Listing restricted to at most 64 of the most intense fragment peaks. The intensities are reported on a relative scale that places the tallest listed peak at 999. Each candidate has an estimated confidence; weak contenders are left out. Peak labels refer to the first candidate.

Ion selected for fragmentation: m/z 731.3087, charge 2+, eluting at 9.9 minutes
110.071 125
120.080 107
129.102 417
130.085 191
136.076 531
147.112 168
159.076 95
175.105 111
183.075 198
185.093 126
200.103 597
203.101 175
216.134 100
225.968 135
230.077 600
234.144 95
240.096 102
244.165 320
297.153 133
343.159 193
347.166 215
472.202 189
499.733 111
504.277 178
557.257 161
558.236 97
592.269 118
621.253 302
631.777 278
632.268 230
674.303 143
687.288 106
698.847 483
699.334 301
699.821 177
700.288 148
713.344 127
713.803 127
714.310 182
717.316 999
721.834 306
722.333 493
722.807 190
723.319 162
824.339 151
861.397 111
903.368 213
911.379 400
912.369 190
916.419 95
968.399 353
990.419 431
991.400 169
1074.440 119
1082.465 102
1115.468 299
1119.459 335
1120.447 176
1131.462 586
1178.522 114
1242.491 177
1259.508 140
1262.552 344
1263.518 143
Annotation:
m/z 347.166: y(3)
m/z 717.316: y(7)
m/z 903.368: y(9)
m/z 990.419: y(10)
m/z 1119.459: y(11)
m/z 230.077: b(2)
m/z 343.159: b(3)
m/z 472.202: b(4)
m/z 1115.468: b(11)
m/z 700.288: y(7)-NH3
m/z 824.339: b(8)-H2O
m/z 722.807: prec-NH3(2+)
Proposed sequence: [+57.0215]-DGLESGEPGTDDGR
Chance of being right: 0.35
Lower-ranked matches: none in contention
Precursor neutral mass: 1460.603 Da

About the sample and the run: The sample was obtained from Scophthalmus maximus. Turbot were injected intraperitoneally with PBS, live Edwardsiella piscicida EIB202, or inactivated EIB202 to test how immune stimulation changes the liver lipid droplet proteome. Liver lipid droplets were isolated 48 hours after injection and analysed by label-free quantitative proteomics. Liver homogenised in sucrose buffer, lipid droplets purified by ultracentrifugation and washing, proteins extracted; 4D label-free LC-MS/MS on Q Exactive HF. Sample conditions: material: liver lipid droplets; time: 48 hours post-injection; treatment: PBS injection (control). For digestion, trypsin was used. The fragmentation method was HCD, and the measurements were made on Q Exactive HF.